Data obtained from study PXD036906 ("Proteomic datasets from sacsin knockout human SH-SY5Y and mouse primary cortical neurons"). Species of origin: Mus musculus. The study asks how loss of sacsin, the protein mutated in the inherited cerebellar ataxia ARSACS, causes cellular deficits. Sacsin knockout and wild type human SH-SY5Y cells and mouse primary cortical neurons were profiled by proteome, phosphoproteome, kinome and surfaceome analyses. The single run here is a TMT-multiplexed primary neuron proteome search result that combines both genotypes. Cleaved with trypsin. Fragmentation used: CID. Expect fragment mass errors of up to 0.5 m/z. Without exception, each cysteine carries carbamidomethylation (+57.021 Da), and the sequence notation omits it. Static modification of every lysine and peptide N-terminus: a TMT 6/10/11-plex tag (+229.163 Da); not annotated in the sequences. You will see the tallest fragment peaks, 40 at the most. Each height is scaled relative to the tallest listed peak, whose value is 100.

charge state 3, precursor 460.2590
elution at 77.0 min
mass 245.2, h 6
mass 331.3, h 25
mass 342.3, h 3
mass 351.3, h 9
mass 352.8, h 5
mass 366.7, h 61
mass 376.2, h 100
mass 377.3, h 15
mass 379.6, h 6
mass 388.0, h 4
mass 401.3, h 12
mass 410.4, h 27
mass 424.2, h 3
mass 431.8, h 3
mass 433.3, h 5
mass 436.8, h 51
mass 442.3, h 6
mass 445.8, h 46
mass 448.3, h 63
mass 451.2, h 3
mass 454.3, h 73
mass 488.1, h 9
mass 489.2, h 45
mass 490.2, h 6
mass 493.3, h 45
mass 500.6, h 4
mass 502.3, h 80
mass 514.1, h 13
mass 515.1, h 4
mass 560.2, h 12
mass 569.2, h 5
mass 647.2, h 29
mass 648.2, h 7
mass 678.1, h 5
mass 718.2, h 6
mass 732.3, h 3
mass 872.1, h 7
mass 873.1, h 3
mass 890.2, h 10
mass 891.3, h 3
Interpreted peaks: 245.2 y2++ | 351.3 y4++ | 376.2 y1 | 388.0 b5++ | 445.8 b6++ | 454.3 precursor-H2O+++ | 488.1 b2-H2O | 489.2 y2 | 490.2 y2 13C | 678.1 b4 | 890.2 b6 | 891.3 b6 13C
Shortlist:
* FEDGPDLK - very strong
Mods: only the fixed ones | Theoretical neutral mass: 1377.7546 Da | Precursor error: +0.4 ppm | Matched intensity: 38% | Cleavages seen: 4 of 7 | From protein: Sorting nexin-7 (Snx7, Q9CY18) | Organism: Mus musculus | Measured neutral mass: 1377.755 Da | Order not shown by the fragments: F1-G4